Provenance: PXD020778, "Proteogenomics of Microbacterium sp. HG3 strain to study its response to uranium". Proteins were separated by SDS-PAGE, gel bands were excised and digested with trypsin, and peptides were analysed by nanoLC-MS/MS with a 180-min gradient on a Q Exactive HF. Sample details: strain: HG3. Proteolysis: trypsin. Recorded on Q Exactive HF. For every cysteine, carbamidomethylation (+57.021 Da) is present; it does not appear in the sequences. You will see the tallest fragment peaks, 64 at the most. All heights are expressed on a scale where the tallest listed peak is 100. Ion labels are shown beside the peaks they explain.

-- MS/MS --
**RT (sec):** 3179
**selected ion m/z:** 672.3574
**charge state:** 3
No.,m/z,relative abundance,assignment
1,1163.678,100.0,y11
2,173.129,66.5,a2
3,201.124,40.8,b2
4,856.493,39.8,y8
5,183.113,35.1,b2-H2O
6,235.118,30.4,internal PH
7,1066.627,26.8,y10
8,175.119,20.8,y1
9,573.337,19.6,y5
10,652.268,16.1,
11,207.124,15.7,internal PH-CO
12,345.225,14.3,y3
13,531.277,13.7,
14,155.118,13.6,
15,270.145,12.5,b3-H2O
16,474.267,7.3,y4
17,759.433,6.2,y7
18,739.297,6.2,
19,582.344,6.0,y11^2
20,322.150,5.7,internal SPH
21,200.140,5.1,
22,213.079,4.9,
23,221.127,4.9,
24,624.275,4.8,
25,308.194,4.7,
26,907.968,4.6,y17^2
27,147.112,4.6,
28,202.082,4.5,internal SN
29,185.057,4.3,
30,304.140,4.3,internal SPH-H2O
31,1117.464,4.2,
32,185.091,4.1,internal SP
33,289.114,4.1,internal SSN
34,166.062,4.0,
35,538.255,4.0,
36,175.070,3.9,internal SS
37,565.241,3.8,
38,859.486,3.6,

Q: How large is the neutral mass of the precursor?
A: Computed: 2014.050 Da. Method: (m/z − 1.00728) × 3.

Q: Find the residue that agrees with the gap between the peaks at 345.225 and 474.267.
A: Here the gap is 129.042, a match for glutamate (E) with its residue mass of 129.043.

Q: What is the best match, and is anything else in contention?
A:
1. LSSNESPHPPLPSVVEAVR [near certain, 99%]

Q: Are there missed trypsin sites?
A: No missed sites.

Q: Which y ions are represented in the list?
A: y1, y3, y4, y5, y7, y8, y10, y11 and y17.